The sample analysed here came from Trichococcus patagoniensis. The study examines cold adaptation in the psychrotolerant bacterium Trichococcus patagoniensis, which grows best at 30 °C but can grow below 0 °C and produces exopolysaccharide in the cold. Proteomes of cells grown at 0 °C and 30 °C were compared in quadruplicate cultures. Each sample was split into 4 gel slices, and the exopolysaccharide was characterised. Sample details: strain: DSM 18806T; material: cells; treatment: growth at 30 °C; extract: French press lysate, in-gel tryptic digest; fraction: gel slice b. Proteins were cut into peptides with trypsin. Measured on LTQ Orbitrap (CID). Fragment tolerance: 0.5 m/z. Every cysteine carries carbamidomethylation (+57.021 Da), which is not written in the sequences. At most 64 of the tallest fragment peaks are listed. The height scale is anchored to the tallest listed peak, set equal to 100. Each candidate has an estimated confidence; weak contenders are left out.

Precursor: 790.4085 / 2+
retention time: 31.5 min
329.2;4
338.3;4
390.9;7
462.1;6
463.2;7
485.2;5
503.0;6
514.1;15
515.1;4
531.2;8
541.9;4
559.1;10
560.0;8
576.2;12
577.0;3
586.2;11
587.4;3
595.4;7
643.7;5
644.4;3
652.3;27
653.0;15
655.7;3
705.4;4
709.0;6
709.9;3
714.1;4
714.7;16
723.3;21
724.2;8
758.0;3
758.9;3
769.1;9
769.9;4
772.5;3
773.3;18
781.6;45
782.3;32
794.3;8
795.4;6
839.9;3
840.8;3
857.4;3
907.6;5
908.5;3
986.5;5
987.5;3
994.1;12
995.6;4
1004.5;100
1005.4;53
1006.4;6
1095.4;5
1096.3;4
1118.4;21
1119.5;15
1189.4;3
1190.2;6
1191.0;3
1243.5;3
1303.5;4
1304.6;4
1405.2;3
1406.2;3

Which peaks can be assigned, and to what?
b3 = 390.9, b4 = 462.1, y3 = 485.2, b5-NH3 = 559.1, b5 = 576.2, y4 = 586.2, y10 2+ = 595.4, y11 2+ = 652.3, y12 2+ = 709.0, y5 = 723.3, y5 M+1 = 724.2, p-H2O 2+ = 781.6, y6 = 794.3, b8 = 857.4, y8-H2O = 986.5, y8 = 1004.5, y8 M+1 = 1005.4, b10 = 1095.4, b10 M+1 = 1096.3, y9 = 1118.4, y9 M+1 = 1119.5, y10 = 1189.4, y11 = 1303.5, y11 M+1 = 1304.6

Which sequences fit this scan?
{"YLNANPIAHTFYR": "confident"}

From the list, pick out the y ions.
y3, y4, y5, y6, y8, y9, y10, y11 and y12.

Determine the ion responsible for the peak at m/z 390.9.
The peak at m/z 390.9 is assigned to b3, which represents the first 3 residues (YLN), charge 1+.

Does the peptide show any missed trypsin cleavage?
There are none.